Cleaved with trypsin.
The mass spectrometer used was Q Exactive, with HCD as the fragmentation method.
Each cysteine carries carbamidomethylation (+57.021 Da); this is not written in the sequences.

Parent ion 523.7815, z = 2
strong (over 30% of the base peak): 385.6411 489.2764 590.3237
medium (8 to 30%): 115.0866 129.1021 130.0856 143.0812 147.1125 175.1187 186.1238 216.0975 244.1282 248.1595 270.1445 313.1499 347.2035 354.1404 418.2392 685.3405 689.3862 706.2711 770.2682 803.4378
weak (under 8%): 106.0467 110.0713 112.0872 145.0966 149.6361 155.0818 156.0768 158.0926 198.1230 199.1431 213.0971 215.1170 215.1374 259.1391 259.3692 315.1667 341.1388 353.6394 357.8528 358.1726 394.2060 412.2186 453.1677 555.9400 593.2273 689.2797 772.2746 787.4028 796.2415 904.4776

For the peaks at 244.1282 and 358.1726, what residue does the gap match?
The gap amounts to 114.0444; the matching residue is asparagine (N) at residue mass 114.0429.

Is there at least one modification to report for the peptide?
Modifications to report: none.

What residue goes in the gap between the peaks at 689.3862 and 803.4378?
That is a gap of 114.0516, so it matches asparagine (N) (residue mass 114.0429).

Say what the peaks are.
112.0872: immonium R-NH3; 115.0866: a2; 143.0812: b2; 158.0926: y1-NH3; 175.1187: y1; 216.0975: TN internal; 244.1282: b3; 259.1391: y2-NH3; 315.1667: TNV internal; 347.2035: y3; 358.1726: b4; 418.2392: y4; 489.2764: y5; 590.3237: y6; 689.3862: y7; 803.4378: y8; 904.4776: y9

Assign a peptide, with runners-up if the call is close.
AATNVTAAATR (99%)

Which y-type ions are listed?
y1, y3, y4, y5, y6, y7, y8 and y9.

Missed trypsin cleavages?
Missed cleavages: none.